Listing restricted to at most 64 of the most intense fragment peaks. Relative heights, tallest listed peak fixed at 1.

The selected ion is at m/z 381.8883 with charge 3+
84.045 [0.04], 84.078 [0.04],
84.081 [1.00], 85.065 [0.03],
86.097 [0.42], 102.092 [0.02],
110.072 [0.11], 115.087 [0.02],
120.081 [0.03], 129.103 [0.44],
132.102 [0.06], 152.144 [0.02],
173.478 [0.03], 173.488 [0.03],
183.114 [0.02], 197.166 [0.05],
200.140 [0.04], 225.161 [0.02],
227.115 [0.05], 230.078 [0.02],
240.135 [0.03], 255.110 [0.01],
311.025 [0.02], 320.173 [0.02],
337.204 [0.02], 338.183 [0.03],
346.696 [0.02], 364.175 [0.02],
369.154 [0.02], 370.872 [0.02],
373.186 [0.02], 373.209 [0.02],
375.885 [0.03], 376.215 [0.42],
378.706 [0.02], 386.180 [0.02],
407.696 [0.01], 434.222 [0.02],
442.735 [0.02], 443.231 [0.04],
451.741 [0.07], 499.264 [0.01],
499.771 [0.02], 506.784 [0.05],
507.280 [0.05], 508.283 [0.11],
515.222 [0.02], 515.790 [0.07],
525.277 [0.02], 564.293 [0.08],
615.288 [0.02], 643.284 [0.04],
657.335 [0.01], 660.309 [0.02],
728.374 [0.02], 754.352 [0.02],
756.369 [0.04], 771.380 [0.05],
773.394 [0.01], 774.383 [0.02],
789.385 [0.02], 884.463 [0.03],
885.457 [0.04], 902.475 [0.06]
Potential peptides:
  KINDREQKL (0.99)
Chemical formula: C48H86N16O16
Backbone bonds with an ion: 6 of 8
From protein: Rho GTPase-activating protein 35 (ARHGAP35, Q9NRY4)
Position in protein: 1346-1354
Observed mass: 1142.643 Da
Residues the ladder does not order: N3-D4, R5-E6
Peak labels:
84.045 [0.04] <immonium E-18>, 84.078 [0.04] <?>,
84.081 [1.00] <immonium K-17>, 85.065 [0.03] <?>,
86.097 [0.42] <immonium L/I>, 102.092 [0.02] <?>,
110.072 [0.11] <?>, 115.087 [0.02] <?>,
120.081 [0.03] <?>, 129.103 [0.44] <?>,
132.102 [0.06] <y1>, 152.144 [0.02] <?>,
173.478 [0.03] <?>, 173.488 [0.03] <?>,
183.114 [0.02] <?>, 197.166 [0.05] <?>,
200.140 [0.04] <?>, 225.161 [0.02] <b2-17>,
227.115 [0.05] <?>, 230.078 [0.02] <?>,
240.135 [0.03] <?>, 255.110 [0.01] <?>,
311.025 [0.02] <?>, 320.173 [0.02] <?>,
337.204 [0.02] <y5^2+>, 338.183 [0.03] <?>,
346.696 [0.02] <?>, 364.175 [0.02] <?>,
369.154 [0.02] <?>, 370.872 [0.02] <?>,
373.186 [0.02] <?>, 373.209 [0.02] <?>,
375.885 [0.03] <prec-18^3+>, 376.215 [0.42] <prec-17^3+>,
378.706 [0.02] <b6^2+>, 386.180 [0.02] <int(NDR)>,
407.696 [0.01] <?>, 434.222 [0.02] <b7-17^2+>,
442.735 [0.02] <b7^2+>, 443.231 [0.04] <y7-17^2+>,
451.741 [0.07] <y7^2+>, 499.264 [0.01] <int(INDR)>,
499.771 [0.02] <y8-17^2+>, 506.784 [0.05] <b8^2+>,
507.280 [0.05] <?>, 508.283 [0.11] <y8^2+>,
515.222 [0.02] <int(NDRE)>, 515.790 [0.07] <?>,
525.277 [0.02] <?>, 564.293 [0.08] <?>,
615.288 [0.02] <?>, 643.284 [0.04] <?>,
657.335 [0.01] <?>, 660.309 [0.02] <?>,
728.374 [0.02] <?>, 754.352 [0.02] <?>,
756.369 [0.04] <?>, 771.380 [0.05] <?>,
773.394 [0.01] <?>, 774.383 [0.02] <?>,
789.385 [0.02] <?>, 884.463 [0.03] <b7>,
885.457 [0.04] <?>, 902.475 [0.06] <y7>

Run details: The sample derives from Homo sapiens. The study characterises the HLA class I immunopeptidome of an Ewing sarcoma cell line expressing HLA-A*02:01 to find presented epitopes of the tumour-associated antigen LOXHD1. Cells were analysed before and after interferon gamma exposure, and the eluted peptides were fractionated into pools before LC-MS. The sample: run type: fraction series; strain: SK-N-MC expressing HLA-A*02:01; material: cells; health: Ewing sarcoma; treatment: interferon gamma; dose: 100 IU/mL; time: 24 h; extract: HLA class I peptides (bb7.2 immunoprecipitation); fraction: 10. Note that the peptides were measured with no protease digestion. Acquisition: HCD on Orbitrap Fusion.